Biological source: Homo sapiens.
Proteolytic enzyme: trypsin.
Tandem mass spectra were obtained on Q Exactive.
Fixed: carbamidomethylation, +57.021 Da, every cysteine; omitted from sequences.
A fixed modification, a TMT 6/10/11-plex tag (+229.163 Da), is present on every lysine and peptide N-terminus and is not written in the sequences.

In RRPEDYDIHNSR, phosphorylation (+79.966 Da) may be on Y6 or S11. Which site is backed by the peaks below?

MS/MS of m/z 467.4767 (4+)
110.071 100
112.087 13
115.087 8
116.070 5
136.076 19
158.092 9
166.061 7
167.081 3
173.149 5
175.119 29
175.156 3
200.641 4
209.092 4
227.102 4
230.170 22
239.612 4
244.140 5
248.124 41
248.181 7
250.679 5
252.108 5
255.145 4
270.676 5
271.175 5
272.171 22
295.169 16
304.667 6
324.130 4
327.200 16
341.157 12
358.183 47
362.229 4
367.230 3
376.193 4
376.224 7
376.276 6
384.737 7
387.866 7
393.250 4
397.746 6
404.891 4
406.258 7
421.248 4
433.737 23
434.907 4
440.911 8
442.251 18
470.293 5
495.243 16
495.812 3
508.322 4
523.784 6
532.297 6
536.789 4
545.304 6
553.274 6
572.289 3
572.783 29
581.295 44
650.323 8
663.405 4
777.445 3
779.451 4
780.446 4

S11, not Y6, is consistent with b7^3 at 387.866, b6^2 at 523.784 and b7^2 at 581.295. RRPEDYDIHNS[+79.9663]R, with S11 as the site.

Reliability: 0.99
Peaks accounted for:
mz,ion
175.119,y1
384.737,b4^2
442.251,b5^2
295.169,b5^3
523.784,b6^2
581.295,b7^2
387.866,b7^3
158.092,y1-NH3
244.140,y2-H3PO4
358.183,y3-H3PO4
495.243,y4-H3PO4
248.124,y4-H3PO4^2
304.667,y5-H3PO4^2
376.224,b4-NH3^2
433.737,b5-NH3^2
572.289,b7-H2O^2
572.783,b7-NH3^2
209.092,int PE-H2O
227.102,int PE
252.108,int HN
110.071,immonium H
112.087,immonium R-NH3
136.076,immonium Y
230.170,whole tag